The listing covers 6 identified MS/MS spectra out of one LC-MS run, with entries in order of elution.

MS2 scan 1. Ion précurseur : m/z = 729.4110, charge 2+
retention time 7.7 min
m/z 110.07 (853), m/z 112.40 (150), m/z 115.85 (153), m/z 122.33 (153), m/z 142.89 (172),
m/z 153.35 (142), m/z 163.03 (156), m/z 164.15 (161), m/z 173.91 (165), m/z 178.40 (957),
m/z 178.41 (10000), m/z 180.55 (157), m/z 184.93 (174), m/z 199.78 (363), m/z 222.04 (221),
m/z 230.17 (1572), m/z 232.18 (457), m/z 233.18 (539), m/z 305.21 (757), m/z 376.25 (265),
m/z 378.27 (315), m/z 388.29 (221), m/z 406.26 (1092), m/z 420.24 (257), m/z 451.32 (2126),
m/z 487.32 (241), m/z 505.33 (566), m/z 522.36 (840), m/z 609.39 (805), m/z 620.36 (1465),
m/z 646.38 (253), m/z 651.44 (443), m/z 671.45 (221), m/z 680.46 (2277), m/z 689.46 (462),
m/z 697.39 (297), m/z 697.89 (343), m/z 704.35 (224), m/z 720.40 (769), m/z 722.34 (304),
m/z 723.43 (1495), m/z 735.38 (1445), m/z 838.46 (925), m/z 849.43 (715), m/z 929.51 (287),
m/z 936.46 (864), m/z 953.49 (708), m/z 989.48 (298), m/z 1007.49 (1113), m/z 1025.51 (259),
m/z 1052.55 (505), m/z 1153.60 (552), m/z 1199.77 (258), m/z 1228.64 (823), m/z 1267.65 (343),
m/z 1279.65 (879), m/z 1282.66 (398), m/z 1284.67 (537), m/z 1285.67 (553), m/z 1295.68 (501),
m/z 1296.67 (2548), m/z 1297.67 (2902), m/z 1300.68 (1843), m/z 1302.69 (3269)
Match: [TMTpro]-TVDDNSAK[TMTpro] - 0.99
PTMs: a TMTpro tag on the N-terminus and a TMTpro tag on K8
Error: +3.8 ppm
Source protein: Sentrin-specific protease 7 (SENP7, Q9BQF6)
Peak labels:
m/z 110.07 (853) = ?, m/z 112.40 (150) = ?, m/z 115.85 (153) = ?, m/z 122.33 (153) = ?, m/z 142.89 (172) = ?,
m/z 153.35 (142) = ?, m/z 163.03 (156) = ?, m/z 164.15 (161) = ?, m/z 173.91 (165) = ?, m/z 178.40 (957) = ?,
m/z 178.41 (10000) = ?, m/z 180.55 (157) = ?, m/z 184.93 (174) = ?, m/z 199.78 (363) = ?, m/z 222.04 (221) = ?,
m/z 230.17 (1572) = ?, m/z 232.18 (457) = ?, m/z 233.18 (539) = ?, m/z 305.21 (757) = intact tag, m/z 376.25 (265) = ?,
m/z 378.27 (315) = a1, m/z 388.29 (221) = ?, m/z 406.26 (1092) = b1, m/z 420.24 (257) = ?, m/z 451.32 (2126) = y1,
m/z 487.32 (241) = b2-H2O, m/z 505.33 (566) = b2, m/z 522.36 (840) = y2, m/z 609.39 (805) = y3, m/z 620.36 (1465) = b3,
m/z 646.38 (253) = ?, m/z 651.44 (443) = ?, m/z 671.45 (221) = ?, m/z 680.46 (2277) = ?, m/z 689.46 (462) = ?,
m/z 697.39 (297) = ?, m/z 697.89 (343) = ?, m/z 704.35 (224) = ?, m/z 720.40 (769) = precursor-H2O^2+, m/z 722.34 (304) = ?,
m/z 723.43 (1495) = y4, m/z 735.38 (1445) = b4, m/z 838.46 (925) = y5, m/z 849.43 (715) = b5, m/z 929.51 (287) = ?,
m/z 936.46 (864) = b6, m/z 953.49 (708) = y6, m/z 989.48 (298) = b7-H2O, m/z 1007.49 (1113) = b7, m/z 1025.51 (259) = ?,
m/z 1052.55 (505) = y7, m/z 1153.60 (552) = ?, m/z 1199.77 (258) = ?, m/z 1228.64 (823) = ?, m/z 1267.65 (343) = ?,
m/z 1279.65 (879) = ?, m/z 1282.66 (398) = ?, m/z 1284.67 (537) = ?, m/z 1285.67 (553) = ?, m/z 1295.68 (501) = ?,
m/z 1296.67 (2548) = ?, m/z 1297.67 (2902) = ?, m/z 1300.68 (1843) = ?, m/z 1302.69 (3269) = ?

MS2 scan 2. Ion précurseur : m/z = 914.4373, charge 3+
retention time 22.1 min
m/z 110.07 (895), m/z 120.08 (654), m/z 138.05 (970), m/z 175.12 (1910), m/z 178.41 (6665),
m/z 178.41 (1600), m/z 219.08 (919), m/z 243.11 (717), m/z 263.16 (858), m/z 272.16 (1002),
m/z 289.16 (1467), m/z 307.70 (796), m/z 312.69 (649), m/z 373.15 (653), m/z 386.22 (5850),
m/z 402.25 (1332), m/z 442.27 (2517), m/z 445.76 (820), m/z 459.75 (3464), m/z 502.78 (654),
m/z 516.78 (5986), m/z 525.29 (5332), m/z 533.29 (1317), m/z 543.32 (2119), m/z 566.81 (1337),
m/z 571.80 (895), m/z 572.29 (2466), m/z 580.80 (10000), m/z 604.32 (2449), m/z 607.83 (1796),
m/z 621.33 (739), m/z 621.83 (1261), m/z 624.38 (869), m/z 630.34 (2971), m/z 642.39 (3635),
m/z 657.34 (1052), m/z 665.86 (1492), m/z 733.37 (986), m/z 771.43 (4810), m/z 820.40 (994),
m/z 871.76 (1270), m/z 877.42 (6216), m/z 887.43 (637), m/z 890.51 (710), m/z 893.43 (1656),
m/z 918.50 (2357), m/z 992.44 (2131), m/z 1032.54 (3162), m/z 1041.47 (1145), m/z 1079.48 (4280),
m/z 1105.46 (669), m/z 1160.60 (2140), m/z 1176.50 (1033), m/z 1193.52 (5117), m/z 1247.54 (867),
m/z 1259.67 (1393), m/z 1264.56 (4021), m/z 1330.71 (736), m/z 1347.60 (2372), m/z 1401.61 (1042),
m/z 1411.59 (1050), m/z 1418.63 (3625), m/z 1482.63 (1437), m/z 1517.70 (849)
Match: [TMTpro]-HTVEFNQVAM[Oxidation]ANSDGSEAMLNR - 0.99
PTMs: a TMTpro tag on the N-terminus and oxidation on M10
Error: +1.1 ppm
Source protein: CCR4-NOT transcription complex subunit 6-like (CNOT6L, Q96LI5)
Peak labels:
m/z 110.07 (895) = Imm-H, m/z 120.08 (654) = Imm-F, m/z 138.05 (970) = ?, m/z 175.12 (1910) = y1, m/z 178.41 (6665) = ?,
m/z 178.41 (1600) = ?, m/z 219.08 (919) = internal-AM[Oxidation], m/z 243.11 (717) = internal-NQ, m/z 263.16 (858) = b2-H2O^2+, m/z 272.16 (1002) = b2^2+,
m/z 289.16 (1467) = y2, m/z 307.70 (796) = ?, m/z 312.69 (649) = b3-H2O^2+, m/z 373.15 (653) = ?, m/z 386.22 (5850) = b4^2+,
m/z 402.25 (1332) = y3, m/z 442.27 (2517) = b1, m/z 445.76 (820) = ?, m/z 459.75 (3464) = b5^2+, m/z 502.78 (654) = ?,
m/z 516.78 (5986) = b6^2+, m/z 525.29 (5332) = ?, m/z 533.29 (1317) = y4, m/z 543.32 (2119) = b2, m/z 566.81 (1337) = ?,
m/z 571.80 (895) = b7-H2O^2+, m/z 572.29 (2466) = b7-NH3^2+, m/z 580.80 (10000) = b7^2+, m/z 604.32 (2449) = y5, m/z 607.83 (1796) = ?,
m/z 621.33 (739) = b8-H2O^2+, m/z 621.83 (1261) = b8-NH3^2+, m/z 624.38 (869) = b3-H2O, m/z 630.34 (2971) = b8^2+, m/z 642.39 (3635) = b3,
m/z 657.34 (1052) = b9-NH3^2+, m/z 665.86 (1492) = b9^2+, m/z 733.37 (986) = y6, m/z 771.43 (4810) = b4, m/z 820.40 (994) = y7,
m/z 871.76 (1270) = ?, m/z 877.42 (6216) = y8, m/z 887.43 (637) = ?, m/z 890.51 (710) = ?, m/z 893.43 (1656) = ?,
m/z 918.50 (2357) = b5, m/z 992.44 (2131) = y9, m/z 1032.54 (3162) = b6, m/z 1041.47 (1145) = ?, m/z 1079.48 (4280) = y10,
m/z 1105.46 (669) = ?, m/z 1160.60 (2140) = b7, m/z 1176.50 (1033) = y11-NH3, m/z 1193.52 (5117) = y11, m/z 1247.54 (867) = y12-NH3,
m/z 1259.67 (1393) = b8, m/z 1264.56 (4021) = y12, m/z 1330.71 (736) = b9, m/z 1347.60 (2372) = y13-CH4SO, m/z 1401.61 (1042) = ?,
m/z 1411.59 (1050) = y13, m/z 1418.63 (3625) = y14-CH4SO, m/z 1482.63 (1437) = y14, m/z 1517.70 (849) = y15-CH4SO

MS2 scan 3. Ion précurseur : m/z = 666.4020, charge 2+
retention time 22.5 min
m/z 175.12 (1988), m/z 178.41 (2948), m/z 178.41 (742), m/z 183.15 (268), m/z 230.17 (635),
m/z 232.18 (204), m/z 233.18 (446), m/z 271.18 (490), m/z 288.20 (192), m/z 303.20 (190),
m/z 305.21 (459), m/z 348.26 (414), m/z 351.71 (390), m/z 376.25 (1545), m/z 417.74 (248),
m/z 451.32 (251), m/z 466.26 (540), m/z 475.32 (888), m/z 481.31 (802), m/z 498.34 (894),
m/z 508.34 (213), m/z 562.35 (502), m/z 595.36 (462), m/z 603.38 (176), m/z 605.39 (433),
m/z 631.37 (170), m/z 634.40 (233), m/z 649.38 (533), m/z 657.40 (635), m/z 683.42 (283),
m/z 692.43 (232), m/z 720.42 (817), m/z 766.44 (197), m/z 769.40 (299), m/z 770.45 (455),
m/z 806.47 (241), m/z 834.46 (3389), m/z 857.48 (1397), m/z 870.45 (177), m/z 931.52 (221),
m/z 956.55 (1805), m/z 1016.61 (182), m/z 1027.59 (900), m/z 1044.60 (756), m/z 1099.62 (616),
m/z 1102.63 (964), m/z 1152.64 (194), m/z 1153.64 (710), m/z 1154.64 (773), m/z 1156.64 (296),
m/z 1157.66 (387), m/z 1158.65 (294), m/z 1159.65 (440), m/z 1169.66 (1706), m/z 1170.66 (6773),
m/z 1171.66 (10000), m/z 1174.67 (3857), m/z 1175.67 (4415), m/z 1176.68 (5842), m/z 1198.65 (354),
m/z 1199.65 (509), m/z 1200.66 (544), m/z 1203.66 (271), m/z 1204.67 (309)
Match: [TMTpro]-AVSSANPLLR - 0.99
PTMs: a TMTpro tag on the N-terminus
Error: +0.1 ppm
Source protein: Partitioning defective 6 homolog gamma (PARD6G, Q9BYG4)
Peak labels:
m/z 175.12 (1988) = y1, m/z 178.41 (2948) = ?, m/z 178.41 (742) = ?, m/z 183.15 (268) = ?, m/z 230.17 (635) = ?,
m/z 232.18 (204) = ?, m/z 233.18 (446) = ?, m/z 271.18 (490) = y2-NH3, m/z 288.20 (192) = y2, m/z 303.20 (190) = ?,
m/z 305.21 (459) = intact tag, m/z 348.26 (414) = a1, m/z 351.71 (390) = ?, m/z 376.25 (1545) = b1, m/z 417.74 (248) = ?,
m/z 451.32 (251) = ?, m/z 466.26 (540) = ?, m/z 475.32 (888) = b2, m/z 481.31 (802) = y4-NH3, m/z 498.34 (894) = y4,
m/z 508.34 (213) = ?, m/z 562.35 (502) = b3, m/z 595.36 (462) = y5-NH3, m/z 603.38 (176) = ?, m/z 605.39 (433) = ?,
m/z 631.37 (170) = b4-H2O, m/z 634.40 (233) = ?, m/z 649.38 (533) = b4, m/z 657.40 (635) = precursor-H2O^2+, m/z 683.42 (283) = y6,
m/z 692.43 (232) = a5, m/z 720.42 (817) = b5, m/z 766.44 (197) = ?, m/z 769.40 (299) = ?, m/z 770.45 (455) = y7,
m/z 806.47 (241) = a6, m/z 834.46 (3389) = b6, m/z 857.48 (1397) = y8, m/z 870.45 (177) = ?, m/z 931.52 (221) = b7,
m/z 956.55 (1805) = y9, m/z 1016.61 (182) = a8, m/z 1027.59 (900) = ?, m/z 1044.60 (756) = b8, m/z 1099.62 (616) = ?,
m/z 1102.63 (964) = ?, m/z 1152.64 (194) = ?, m/z 1153.64 (710) = ?, m/z 1154.64 (773) = ?, m/z 1156.64 (296) = ?,
m/z 1157.66 (387) = ?, m/z 1158.65 (294) = ?, m/z 1159.65 (440) = ?, m/z 1169.66 (1706) = ?, m/z 1170.66 (6773) = ?,
m/z 1171.66 (10000) = ?, m/z 1174.67 (3857) = ?, m/z 1175.67 (4415) = ?, m/z 1176.68 (5842) = ?, m/z 1198.65 (354) = ?,
m/z 1199.65 (509) = ?, m/z 1200.66 (544) = ?, m/z 1203.66 (271) = ?, m/z 1204.67 (309) = ?

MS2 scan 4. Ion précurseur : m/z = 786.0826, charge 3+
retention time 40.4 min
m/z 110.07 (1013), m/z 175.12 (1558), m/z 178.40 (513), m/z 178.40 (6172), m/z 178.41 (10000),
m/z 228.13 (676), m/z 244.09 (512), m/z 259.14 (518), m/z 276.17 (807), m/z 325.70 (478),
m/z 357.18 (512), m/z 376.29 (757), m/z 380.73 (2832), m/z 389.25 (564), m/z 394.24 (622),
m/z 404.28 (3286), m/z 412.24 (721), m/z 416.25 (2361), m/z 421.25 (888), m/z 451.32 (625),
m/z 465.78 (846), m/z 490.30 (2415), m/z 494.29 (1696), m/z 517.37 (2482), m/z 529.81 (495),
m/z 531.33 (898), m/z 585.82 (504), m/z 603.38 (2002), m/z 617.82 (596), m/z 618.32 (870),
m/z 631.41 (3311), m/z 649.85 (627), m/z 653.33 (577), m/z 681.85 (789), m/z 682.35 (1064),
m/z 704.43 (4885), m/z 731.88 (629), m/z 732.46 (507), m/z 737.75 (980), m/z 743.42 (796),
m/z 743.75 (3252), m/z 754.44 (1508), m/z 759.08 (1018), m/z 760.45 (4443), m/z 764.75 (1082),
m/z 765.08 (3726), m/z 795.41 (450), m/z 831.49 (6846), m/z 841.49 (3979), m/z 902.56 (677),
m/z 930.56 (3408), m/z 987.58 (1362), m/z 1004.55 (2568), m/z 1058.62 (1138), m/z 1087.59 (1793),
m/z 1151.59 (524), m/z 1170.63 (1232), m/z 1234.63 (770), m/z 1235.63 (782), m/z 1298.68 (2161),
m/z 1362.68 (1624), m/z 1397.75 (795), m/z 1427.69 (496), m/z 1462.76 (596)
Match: [TMTpro]-VLNEAVGAM[Oxidation]M[Oxidation]YHTITLTR - 0.99
PTMs: a TMTpro tag on the N-terminus, oxidation on M9 and oxidation on M10
Error: +0.4 ppm
Source protein: C-terminal-binding protein 2 (CTBP2, P56545)
Peak labels:
m/z 110.07 (1013) = Imm-H, m/z 175.12 (1558) = y1, m/z 178.40 (513) = ?, m/z 178.40 (6172) = ?, m/z 178.41 (10000) = ?,
m/z 228.13 (676) = internal-LN, m/z 244.09 (512) = internal-NE, m/z 259.14 (518) = y2-NH3, m/z 276.17 (807) = y2, m/z 325.70 (478) = ?,
m/z 357.18 (512) = internal-LNE, m/z 376.29 (757) = a1, m/z 380.73 (2832) = ?, m/z 389.25 (564) = y3, m/z 394.24 (622) = ?,
m/z 404.28 (3286) = b1, m/z 412.24 (721) = y7-H2O^2+, m/z 416.25 (2361) = ?, m/z 421.25 (888) = y7^2+, m/z 451.32 (625) = ?,
m/z 465.78 (846) = ?, m/z 490.30 (2415) = y4, m/z 494.29 (1696) = ?, m/z 517.37 (2482) = b2, m/z 529.81 (495) = ?,
m/z 531.33 (898) = ?, m/z 585.82 (504) = ?, m/z 603.38 (2002) = y5, m/z 617.82 (596) = ?, m/z 618.32 (870) = ?,
m/z 631.41 (3311) = b3, m/z 649.85 (627) = ?, m/z 653.33 (577) = ?, m/z 681.85 (789) = ?, m/z 682.35 (1064) = ?,
m/z 704.43 (4885) = y6, m/z 731.88 (629) = ?, m/z 732.46 (507) = a4, m/z 737.75 (980) = ?, m/z 743.42 (796) = b4-NH3,
m/z 743.75 (3252) = ?, m/z 754.44 (1508) = ?, m/z 759.08 (1018) = ?, m/z 760.45 (4443) = b4, m/z 764.75 (1082) = precursor-CH4SO^3+,
m/z 765.08 (3726) = ?, m/z 795.41 (450) = ?, m/z 831.49 (6846) = b5, m/z 841.49 (3979) = y7, m/z 902.56 (677) = a6,
m/z 930.56 (3408) = b6, m/z 987.58 (1362) = b7, m/z 1004.55 (2568) = y8, m/z 1058.62 (1138) = b8, m/z 1087.59 (1793) = y9-CH4SO,
m/z 1151.59 (524) = y9, m/z 1170.63 (1232) = ?, m/z 1234.63 (770) = y10-CH4SO, m/z 1235.63 (782) = y10-CH4SO iso1, m/z 1298.68 (2161) = ?,
m/z 1362.68 (1624) = y12-CH4SO, m/z 1397.75 (795) = ?, m/z 1427.69 (496) = ?, m/z 1462.76 (596) = ?

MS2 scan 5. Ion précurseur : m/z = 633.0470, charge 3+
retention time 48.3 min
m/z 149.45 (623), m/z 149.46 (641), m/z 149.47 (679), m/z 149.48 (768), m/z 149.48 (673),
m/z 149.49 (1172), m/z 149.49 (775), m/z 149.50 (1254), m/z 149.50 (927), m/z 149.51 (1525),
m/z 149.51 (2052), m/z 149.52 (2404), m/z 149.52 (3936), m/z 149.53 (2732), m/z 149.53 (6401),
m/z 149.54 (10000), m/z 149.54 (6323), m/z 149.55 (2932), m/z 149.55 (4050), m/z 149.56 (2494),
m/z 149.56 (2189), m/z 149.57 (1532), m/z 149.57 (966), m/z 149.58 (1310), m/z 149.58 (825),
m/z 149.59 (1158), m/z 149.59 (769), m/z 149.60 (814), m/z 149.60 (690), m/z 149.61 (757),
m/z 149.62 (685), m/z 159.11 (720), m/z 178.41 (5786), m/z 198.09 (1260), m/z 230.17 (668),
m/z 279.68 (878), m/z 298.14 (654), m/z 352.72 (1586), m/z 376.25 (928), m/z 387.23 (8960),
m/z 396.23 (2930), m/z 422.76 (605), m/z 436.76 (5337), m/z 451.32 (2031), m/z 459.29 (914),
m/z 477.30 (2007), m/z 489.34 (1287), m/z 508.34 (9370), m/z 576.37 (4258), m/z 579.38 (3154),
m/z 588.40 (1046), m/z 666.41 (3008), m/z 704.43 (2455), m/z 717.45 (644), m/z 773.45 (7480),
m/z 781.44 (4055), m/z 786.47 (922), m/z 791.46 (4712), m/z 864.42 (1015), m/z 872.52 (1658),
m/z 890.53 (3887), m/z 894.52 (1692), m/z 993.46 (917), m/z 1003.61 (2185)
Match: [TMTpro]-ATVQSVLLDSAGK[TMTpro] - 0.99
PTMs: a TMTpro tag on the N-terminus and a TMTpro tag on K13
Error: +0.8 ppm
Source protein: All-trans-retinol 13,14-reductase (RETSAT, Q6NUM9)
Peak labels:
m/z 149.45 (623) = ?, m/z 149.46 (641) = ?, m/z 149.47 (679) = ?, m/z 149.48 (768) = ?, m/z 149.48 (673) = ?,
m/z 149.49 (1172) = ?, m/z 149.49 (775) = ?, m/z 149.50 (1254) = ?, m/z 149.50 (927) = ?, m/z 149.51 (1525) = ?,
m/z 149.51 (2052) = ?, m/z 149.52 (2404) = ?, m/z 149.52 (3936) = ?, m/z 149.53 (2732) = ?, m/z 149.53 (6401) = ?,
m/z 149.54 (10000) = ?, m/z 149.54 (6323) = ?, m/z 149.55 (2932) = ?, m/z 149.55 (4050) = ?, m/z 149.56 (2494) = ?,
m/z 149.56 (2189) = ?, m/z 149.57 (1532) = ?, m/z 149.57 (966) = ?, m/z 149.58 (1310) = ?, m/z 149.58 (825) = ?,
m/z 149.59 (1158) = ?, m/z 149.59 (769) = ?, m/z 149.60 (814) = ?, m/z 149.60 (690) = ?, m/z 149.61 (757) = ?,
m/z 149.62 (685) = ?, m/z 159.11 (720) = ?, m/z 178.41 (5786) = ?, m/z 198.09 (1260) = ?, m/z 230.17 (668) = ?,
m/z 279.68 (878) = ?, m/z 298.14 (654) = ?, m/z 352.72 (1586) = ?, m/z 376.25 (928) = b1, m/z 387.23 (8960) = ?,
m/z 396.23 (2930) = ?, m/z 422.76 (605) = ?, m/z 436.76 (5337) = ?, m/z 451.32 (2031) = y1, m/z 459.29 (914) = b2-H2O,
m/z 477.30 (2007) = b2, m/z 489.34 (1287) = ?, m/z 508.34 (9370) = y2, m/z 576.37 (4258) = b3, m/z 579.38 (3154) = y3,
m/z 588.40 (1046) = ?, m/z 666.41 (3008) = y4, m/z 704.43 (2455) = b4, m/z 717.45 (644) = ?, m/z 773.45 (7480) = b5-H2O,
m/z 781.44 (4055) = y5, m/z 786.47 (922) = ?, m/z 791.46 (4712) = b5, m/z 864.42 (1015) = ?, m/z 872.52 (1658) = b6-H2O,
m/z 890.53 (3887) = b6, m/z 894.52 (1692) = y6, m/z 993.46 (917) = ?, m/z 1003.61 (2185) = b7

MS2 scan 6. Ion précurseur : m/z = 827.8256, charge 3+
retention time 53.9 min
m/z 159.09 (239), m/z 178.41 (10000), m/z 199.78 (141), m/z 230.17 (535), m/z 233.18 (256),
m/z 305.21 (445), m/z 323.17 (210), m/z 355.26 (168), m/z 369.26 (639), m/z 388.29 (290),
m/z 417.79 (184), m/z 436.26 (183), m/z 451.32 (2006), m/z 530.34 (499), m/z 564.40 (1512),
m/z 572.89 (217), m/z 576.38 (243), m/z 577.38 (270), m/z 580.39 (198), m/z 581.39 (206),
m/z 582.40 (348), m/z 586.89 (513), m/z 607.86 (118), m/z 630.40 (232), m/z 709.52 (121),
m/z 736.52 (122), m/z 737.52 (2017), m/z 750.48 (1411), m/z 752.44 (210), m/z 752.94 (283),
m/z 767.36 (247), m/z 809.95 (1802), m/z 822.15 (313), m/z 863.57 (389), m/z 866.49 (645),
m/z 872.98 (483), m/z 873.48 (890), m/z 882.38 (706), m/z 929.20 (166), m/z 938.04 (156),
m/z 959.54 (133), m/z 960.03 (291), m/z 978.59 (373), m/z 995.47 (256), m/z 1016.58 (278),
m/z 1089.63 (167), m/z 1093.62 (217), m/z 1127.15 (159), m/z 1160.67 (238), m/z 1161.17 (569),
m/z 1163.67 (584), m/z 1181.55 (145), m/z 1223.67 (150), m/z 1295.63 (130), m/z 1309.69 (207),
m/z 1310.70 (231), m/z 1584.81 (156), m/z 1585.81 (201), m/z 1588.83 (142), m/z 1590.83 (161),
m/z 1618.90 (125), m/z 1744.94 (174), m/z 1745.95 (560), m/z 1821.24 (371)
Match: [TMTpro]-K[TMTpro]PPQLSEDDIWLK[TMTpro] - 0.99
PTMs: a TMTpro tag on the N-terminus, a TMTpro tag on K1 and a TMTpro tag on K13
Error: +3.6 ppm
Source protein: PALM2-AKAP2 fusion protein (PALM2AKAP2, Q9Y2D5)
Peak labels:
m/z 159.09 (239) = Imm-W, m/z 178.41 (10000) = ?, m/z 199.78 (141) = ?, m/z 230.17 (535) = ?, m/z 233.18 (256) = ?,
m/z 305.21 (445) = intact tag, m/z 323.17 (210) = internal-PPQ, m/z 355.26 (168) = ?, m/z 369.26 (639) = b1^2+, m/z 388.29 (290) = ?,
m/z 417.79 (184) = b2^2+, m/z 436.26 (183) = internal-PPQL, m/z 451.32 (2006) = y1, m/z 530.34 (499) = b4^2+, m/z 564.40 (1512) = y2,
m/z 572.89 (217) = ?, m/z 576.38 (243) = ?, m/z 577.38 (270) = ?, m/z 580.39 (198) = ?, m/z 581.39 (206) = ?,
m/z 582.40 (348) = ?, m/z 586.89 (513) = b5^2+, m/z 607.86 (118) = ?, m/z 630.40 (232) = b6^2+, m/z 709.52 (121) = a1,
m/z 736.52 (122) = ?, m/z 737.52 (2017) = b1, m/z 750.48 (1411) = y3, m/z 752.44 (210) = b8^2+, m/z 752.94 (283) = b8^2+ iso1,
m/z 767.36 (247) = ?, m/z 809.95 (1802) = b9^2+, m/z 822.15 (313) = precursor-NH3^3+, m/z 863.57 (389) = y4, m/z 866.49 (645) = b10^2+,
m/z 872.98 (483) = y12^2+, m/z 873.48 (890) = y12^2+ iso1, m/z 882.38 (706) = ?, m/z 929.20 (166) = ?, m/z 938.04 (156) = ?,
m/z 959.54 (133) = b11^2+, m/z 960.03 (291) = b11^2+ iso1, m/z 978.59 (373) = y5, m/z 995.47 (256) = ?, m/z 1016.58 (278) = ?,
m/z 1089.63 (167) = ?, m/z 1093.62 (217) = y6, m/z 1127.15 (159) = ?, m/z 1160.67 (238) = ?, m/z 1161.17 (569) = ?,
m/z 1163.67 (584) = ?, m/z 1181.55 (145) = ?, m/z 1223.67 (150) = ?, m/z 1295.63 (130) = ?, m/z 1309.69 (207) = y8,
m/z 1310.70 (231) = y8 iso1, m/z 1584.81 (156) = ?, m/z 1585.81 (201) = ?, m/z 1588.83 (142) = ?, m/z 1590.83 (161) = ?,
m/z 1618.90 (125) = b9, m/z 1744.94 (174) = y12, m/z 1745.95 (560) = ?, m/z 1821.24 (371) = ?

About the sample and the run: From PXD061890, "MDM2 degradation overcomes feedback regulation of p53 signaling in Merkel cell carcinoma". The sample derives from Homo sapiens. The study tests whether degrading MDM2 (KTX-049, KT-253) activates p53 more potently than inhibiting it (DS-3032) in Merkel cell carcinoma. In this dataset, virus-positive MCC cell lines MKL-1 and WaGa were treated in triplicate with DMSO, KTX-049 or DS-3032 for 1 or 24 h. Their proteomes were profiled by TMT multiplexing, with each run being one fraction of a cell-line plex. Protease used: trypsin. Fragmentation: HCD; instrument: Orbitrap Fusion Lumos.